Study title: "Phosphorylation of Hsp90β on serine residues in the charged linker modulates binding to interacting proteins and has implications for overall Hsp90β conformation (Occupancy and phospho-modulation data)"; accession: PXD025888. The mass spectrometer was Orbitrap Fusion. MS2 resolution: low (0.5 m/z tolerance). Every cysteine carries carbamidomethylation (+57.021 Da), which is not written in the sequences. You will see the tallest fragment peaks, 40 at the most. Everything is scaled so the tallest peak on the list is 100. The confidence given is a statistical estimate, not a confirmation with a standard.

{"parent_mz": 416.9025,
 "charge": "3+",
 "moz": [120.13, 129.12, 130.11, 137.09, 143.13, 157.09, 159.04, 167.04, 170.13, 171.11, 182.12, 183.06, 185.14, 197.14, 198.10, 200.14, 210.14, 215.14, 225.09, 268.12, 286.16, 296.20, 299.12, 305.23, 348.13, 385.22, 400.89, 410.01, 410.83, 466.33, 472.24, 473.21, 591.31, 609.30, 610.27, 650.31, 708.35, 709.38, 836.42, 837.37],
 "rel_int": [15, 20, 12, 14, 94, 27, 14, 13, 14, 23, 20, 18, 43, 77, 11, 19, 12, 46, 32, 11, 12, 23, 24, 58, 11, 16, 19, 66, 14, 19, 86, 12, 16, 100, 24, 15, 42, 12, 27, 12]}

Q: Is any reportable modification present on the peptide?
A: Yes. The peptide carries the following: a heavy SILAC label on R11.

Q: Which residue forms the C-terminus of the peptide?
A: Arginine, R.

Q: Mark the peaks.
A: {"185.14": "y1 +R[Label:13C(6)15N(4)]", "286.16": "y2 +T", "385.22": "y3 +V", "472.24": "y4 +S", "609.30": "y5 +H", "305.23": "y5++", "708.35": "y6 +V", "836.42": "y7 +Q", "167.04": "y1-H2O", "268.12": "y2-H2O", "591.31": "y5-H2O", "296.20": "y5-H2O++", "466.33": "y8-H2O++", "225.09": "b2-H2O", "215.14": "a2", "473.21": "y4 iso1", "610.27": "y5 iso1", "709.38": "y6 iso1", "837.37": "y7 iso1"}

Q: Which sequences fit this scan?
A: ELGIQVHSVTR[Label:13C(6)15N(4)] (99%)

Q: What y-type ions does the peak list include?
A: y1, y2, y3, y4, y5, y6 and y7.